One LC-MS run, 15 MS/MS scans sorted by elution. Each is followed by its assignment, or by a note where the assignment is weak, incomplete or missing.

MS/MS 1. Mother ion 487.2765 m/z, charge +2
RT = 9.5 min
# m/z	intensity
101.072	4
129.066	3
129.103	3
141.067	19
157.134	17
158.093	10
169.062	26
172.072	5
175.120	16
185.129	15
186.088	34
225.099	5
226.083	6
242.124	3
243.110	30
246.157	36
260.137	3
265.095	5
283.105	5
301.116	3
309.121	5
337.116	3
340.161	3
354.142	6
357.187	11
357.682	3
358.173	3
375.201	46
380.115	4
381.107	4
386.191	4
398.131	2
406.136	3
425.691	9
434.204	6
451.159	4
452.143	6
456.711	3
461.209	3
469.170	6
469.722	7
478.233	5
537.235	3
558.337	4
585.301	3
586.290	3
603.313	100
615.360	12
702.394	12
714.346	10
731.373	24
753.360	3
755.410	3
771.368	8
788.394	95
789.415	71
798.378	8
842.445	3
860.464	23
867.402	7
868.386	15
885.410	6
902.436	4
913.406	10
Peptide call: IASSGAQALR, 0.95
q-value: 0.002
Annotated peaks: 175.120: y1, 558.337: y5, 615.360: y6, 702.394: y7, 860.464: y9, 185.129: b2, 158.093: y1-NH3, 842.445: y9-H2O, 157.134: a2, 101.072: immonium Q

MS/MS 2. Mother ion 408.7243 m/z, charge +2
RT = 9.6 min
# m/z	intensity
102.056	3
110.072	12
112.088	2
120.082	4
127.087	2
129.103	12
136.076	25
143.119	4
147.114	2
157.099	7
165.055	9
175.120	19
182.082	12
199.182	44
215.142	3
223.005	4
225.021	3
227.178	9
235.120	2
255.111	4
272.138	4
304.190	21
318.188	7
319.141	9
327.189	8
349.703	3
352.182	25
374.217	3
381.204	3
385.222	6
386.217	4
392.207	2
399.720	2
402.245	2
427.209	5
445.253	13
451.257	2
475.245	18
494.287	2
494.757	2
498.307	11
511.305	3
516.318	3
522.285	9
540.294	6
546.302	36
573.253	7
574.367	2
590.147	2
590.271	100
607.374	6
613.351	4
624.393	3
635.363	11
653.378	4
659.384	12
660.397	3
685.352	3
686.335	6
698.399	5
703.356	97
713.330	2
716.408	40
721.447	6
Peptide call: unidentified

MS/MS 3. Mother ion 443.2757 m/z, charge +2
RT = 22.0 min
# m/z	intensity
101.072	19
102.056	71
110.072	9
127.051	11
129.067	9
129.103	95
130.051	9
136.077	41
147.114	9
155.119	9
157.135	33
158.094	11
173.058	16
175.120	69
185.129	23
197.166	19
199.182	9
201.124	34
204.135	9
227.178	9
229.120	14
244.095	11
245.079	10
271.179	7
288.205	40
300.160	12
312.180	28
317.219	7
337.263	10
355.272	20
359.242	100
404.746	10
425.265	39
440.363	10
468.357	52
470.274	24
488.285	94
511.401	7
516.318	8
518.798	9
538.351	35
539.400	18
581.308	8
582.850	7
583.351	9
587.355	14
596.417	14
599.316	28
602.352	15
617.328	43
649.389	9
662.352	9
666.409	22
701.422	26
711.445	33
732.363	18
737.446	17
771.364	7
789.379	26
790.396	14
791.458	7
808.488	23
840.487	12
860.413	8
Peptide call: ALVEGVLGK, 0.75; alternatively another sequence or form, 0.25
Annotated peaks: 147.114: y1, 204.135: y2, 317.219: y3, 602.352: y6, 701.422: y7, 185.129: b2, 129.103: y1-H2O, 157.135: a2, 102.056: immonium E
Probably co-isolated: KLLLAGDEEALR (3+), giving 175.120: y1, 288.205: y2, 355.272: b3, 359.242: y3, 468.357: b4, 488.285: y4, 596.417: b6, 617.328: y5, 711.445: b7, 789.379: y7, 840.487: b8, 860.413: y8

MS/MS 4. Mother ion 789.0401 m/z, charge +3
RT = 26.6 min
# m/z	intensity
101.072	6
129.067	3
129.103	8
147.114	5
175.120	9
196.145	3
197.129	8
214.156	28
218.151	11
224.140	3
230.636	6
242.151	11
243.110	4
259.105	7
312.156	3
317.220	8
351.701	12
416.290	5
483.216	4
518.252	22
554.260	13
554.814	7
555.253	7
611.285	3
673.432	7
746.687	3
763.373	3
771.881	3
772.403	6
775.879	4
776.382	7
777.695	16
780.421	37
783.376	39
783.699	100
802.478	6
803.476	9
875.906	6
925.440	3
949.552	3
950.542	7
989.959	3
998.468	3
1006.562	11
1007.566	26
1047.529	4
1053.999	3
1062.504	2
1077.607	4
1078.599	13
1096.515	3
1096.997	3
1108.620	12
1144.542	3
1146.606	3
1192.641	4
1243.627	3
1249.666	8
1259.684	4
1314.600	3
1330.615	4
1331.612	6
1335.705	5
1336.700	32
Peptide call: QNQEVTDRIMDSMDLERER, 0.80; alternatively another sequence or form, 0.20
Annotated peaks: 175.120: y1, 230.636: y3(2+), 351.701: y5(2+), 518.252: y8(2+), 775.879: y12(2+), 243.110: b2, 1330.615: b11, 101.072: a1, 1331.612: b11+i
Probably co-isolated: QISGNAGFEGSIVVAK (2+), giving 147.114: y1, 218.151: y2, 242.151: b2, 317.220: y3, 416.290: y4, 673.432: y7, 1006.562: y10, 1077.607: y11, 1335.705: y14

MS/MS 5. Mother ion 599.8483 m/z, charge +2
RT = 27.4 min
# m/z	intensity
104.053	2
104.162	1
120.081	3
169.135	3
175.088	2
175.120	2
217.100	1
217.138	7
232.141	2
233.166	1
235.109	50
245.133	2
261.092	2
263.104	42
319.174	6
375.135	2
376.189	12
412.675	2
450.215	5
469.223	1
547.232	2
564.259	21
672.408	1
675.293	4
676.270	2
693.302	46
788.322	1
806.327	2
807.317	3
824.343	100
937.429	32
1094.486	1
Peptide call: unknown
Seems to contain ions of: DFIMENMSGR (2+), giving 175.120: y1, 232.141: y2, 263.104: b2, 319.174: y3, 376.189: b3, 450.215: y4, 564.259: y5, 693.302: y6, 824.343: y7, 937.429: y8

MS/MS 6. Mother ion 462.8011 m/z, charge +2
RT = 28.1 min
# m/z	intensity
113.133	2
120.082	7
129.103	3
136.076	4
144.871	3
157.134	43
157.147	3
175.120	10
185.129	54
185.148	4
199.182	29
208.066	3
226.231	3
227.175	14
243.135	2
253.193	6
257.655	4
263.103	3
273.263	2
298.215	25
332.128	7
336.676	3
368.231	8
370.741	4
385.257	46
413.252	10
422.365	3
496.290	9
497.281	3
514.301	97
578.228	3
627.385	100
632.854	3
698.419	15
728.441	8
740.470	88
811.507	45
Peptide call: LALIEPLR, 0.95
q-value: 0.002
Annotated peaks: 175.120: y1, 385.257: y3, 514.301: y4, 257.655: y4(2+), 627.385: y5, 740.470: y6, 370.741: y6(2+), 811.507: y7, 185.129: b2, 298.215: b3, 368.231: y3-NH3, 496.290: y4-H2O, 157.134: a2, 199.182: int LI-CO, 227.175: int LI, 243.135: int IE

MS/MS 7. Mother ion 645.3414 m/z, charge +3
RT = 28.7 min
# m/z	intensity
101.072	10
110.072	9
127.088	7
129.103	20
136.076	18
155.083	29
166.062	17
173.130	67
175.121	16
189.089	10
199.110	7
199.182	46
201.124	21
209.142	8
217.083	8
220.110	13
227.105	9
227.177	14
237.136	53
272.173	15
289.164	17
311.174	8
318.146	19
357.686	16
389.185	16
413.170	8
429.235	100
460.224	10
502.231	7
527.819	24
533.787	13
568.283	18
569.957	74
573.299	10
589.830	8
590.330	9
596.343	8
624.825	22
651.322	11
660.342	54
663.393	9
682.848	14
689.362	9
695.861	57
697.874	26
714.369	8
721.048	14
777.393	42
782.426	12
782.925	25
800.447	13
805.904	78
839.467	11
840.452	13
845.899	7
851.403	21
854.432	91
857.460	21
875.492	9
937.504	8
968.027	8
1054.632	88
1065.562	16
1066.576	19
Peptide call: LLPGYAALYDPSRVENR, 0.90
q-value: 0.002
Annotated peaks: 175.121: y1, 289.164: y2, 857.460: y7, 429.235: y7(2+), 568.283: y9(2+), 624.825: y10(2+), 660.342: y11(2+), 695.861: y12(2+), 777.393: y13(2+), 805.904: y14(2+), 854.432: y15(2+), 569.957: y15(3+), 227.177: b2, 199.182: a2, 127.088: int PG-CO, 155.083: int PG, 318.146: int PGY, 389.185: int PGYA, 460.224: int PGYAA, 136.076: immonium Y

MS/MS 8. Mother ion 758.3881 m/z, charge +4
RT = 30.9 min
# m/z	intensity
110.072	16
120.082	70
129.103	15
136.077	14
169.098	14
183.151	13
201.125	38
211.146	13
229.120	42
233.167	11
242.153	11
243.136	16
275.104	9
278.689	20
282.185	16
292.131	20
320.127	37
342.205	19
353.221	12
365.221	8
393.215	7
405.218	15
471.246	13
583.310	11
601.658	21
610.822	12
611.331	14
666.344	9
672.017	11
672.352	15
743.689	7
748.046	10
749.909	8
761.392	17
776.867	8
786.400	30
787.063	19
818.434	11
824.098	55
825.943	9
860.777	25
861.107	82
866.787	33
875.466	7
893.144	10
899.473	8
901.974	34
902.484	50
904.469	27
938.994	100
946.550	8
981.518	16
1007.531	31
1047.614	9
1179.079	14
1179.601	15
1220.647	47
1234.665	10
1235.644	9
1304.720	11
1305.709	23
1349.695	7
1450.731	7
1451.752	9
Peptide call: unknown
Seems to contain ions of: DILEPALATEPAAPHEAWITK (3+), giving 229.120: b2, 342.205: b3, 471.246: b4, 981.518: y8, 1220.647: y11, 1450.731: y13

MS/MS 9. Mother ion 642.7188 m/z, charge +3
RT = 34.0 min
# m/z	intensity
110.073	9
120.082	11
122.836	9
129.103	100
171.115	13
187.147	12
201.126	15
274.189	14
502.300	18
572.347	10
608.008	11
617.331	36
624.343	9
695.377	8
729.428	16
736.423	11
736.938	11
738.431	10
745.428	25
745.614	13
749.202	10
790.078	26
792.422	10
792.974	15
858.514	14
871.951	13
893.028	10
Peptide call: not identified

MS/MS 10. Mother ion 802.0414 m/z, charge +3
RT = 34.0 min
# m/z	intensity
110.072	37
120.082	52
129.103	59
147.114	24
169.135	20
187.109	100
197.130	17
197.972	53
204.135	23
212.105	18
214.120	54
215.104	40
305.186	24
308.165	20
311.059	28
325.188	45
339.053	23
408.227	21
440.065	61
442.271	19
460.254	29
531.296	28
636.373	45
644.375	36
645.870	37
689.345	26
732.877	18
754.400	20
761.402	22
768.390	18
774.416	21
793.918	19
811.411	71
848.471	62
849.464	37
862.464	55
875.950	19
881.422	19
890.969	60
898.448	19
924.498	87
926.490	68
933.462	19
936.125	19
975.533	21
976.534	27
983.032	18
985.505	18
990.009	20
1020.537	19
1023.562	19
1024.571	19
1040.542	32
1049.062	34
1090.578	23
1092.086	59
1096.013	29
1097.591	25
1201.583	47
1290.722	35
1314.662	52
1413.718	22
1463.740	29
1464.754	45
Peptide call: no confident match
Seems to contain ions of: GLIAHGFDLVSGGTDNHLVLVDLTNKDVTGK (4+), giving 147.114: y1, 204.135: y2, 811.411: b8, 862.464: y8, 924.498: b9, 1023.562: b10, 1090.578: y10

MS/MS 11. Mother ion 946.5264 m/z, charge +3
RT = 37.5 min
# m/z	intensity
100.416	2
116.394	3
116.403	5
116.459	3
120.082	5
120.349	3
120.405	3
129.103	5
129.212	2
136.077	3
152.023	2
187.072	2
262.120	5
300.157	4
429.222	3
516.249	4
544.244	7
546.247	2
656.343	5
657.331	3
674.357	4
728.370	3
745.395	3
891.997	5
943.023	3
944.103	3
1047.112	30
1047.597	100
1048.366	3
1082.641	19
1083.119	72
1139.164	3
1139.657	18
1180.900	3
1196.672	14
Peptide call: EGLFNIAPITPEIVATGRPASSIQVTR, 0.60; alternatively another sequence or form, 0.40
Annotated peaks: 1047.112: y20(2+), 1139.164: y22(2+), 187.072: b2, 300.157: b3, 674.357: b6, 745.395: b7, 429.222: b4-H2O, 544.244: b5-NH3, 656.343: b6-H2O, 657.331: b6-NH3, 728.370: b7-NH3, 120.082: immonium F

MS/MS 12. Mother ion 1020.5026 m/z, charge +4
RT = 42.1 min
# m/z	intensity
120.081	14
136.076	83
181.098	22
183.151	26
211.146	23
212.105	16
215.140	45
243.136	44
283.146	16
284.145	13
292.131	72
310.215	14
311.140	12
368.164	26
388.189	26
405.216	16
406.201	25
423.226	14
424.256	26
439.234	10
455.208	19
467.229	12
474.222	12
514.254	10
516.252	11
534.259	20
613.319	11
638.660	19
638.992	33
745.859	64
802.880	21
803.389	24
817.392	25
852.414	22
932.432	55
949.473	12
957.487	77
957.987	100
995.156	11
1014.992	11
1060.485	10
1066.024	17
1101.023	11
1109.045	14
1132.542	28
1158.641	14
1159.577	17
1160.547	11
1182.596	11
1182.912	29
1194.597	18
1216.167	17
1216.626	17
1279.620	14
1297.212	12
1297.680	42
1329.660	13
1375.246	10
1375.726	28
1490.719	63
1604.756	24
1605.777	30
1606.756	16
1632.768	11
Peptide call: none found

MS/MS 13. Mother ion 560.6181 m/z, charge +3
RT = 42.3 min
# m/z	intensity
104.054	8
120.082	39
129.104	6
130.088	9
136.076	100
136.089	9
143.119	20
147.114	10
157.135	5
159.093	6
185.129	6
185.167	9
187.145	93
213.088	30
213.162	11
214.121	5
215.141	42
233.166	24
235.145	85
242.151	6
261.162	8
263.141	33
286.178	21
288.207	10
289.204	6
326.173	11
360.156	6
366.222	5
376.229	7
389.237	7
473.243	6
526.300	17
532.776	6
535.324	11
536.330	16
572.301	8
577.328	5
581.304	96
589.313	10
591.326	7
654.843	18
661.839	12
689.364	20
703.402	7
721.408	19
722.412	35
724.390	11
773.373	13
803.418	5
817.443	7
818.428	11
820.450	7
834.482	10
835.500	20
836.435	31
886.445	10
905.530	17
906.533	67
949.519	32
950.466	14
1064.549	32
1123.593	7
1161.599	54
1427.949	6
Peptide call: no peptide assigned
Seems to contain ions of: TLALWGLAFK (2+), giving 147.114: y1, 215.141: b2, 286.178: b3, 535.324: y5, 721.408: y6, 834.482: y7, 905.530: y8

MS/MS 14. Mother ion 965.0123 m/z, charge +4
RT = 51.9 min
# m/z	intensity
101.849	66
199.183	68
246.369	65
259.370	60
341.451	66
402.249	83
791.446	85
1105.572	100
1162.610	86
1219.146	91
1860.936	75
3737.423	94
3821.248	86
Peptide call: LLEQDEAPREKNPAVQLYDILLDSDSIEFIVGAR, 0.60; alternatively another sequence or form, 0.40
Annotated peaks: 402.249: y4, 791.446: y7, 1105.572: b19(2+), 199.183: a2

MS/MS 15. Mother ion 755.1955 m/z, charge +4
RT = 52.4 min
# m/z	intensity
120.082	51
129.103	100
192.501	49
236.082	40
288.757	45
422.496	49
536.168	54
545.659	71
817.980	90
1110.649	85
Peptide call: IVQVIGAVIDVEFPEGKLPNILNALDIK, 0.55; alternatively another sequence or form, 0.45
Annotated peaks: 1110.649: y10, 817.980: y15(2+), 545.659: y15(3+), 129.103: y1-H2O, 120.082: immonium F

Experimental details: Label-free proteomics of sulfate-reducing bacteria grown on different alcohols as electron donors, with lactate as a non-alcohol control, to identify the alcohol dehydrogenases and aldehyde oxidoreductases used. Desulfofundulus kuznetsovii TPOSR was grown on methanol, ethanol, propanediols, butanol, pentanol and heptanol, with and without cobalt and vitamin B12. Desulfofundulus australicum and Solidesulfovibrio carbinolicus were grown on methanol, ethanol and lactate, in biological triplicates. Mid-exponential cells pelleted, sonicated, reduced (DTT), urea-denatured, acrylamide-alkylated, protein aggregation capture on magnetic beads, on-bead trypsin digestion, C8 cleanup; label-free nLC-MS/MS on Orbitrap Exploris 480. The sample: material: cells; genotype: wild type; treatment: electron donor: ethanol; dose: 20 mM; medium: sulfate basal medium with cobalt and vitamin B12; time: mid-exponential phase. Digestion: trypsin. Acquired on Orbitrap Exploris 480 with HCD.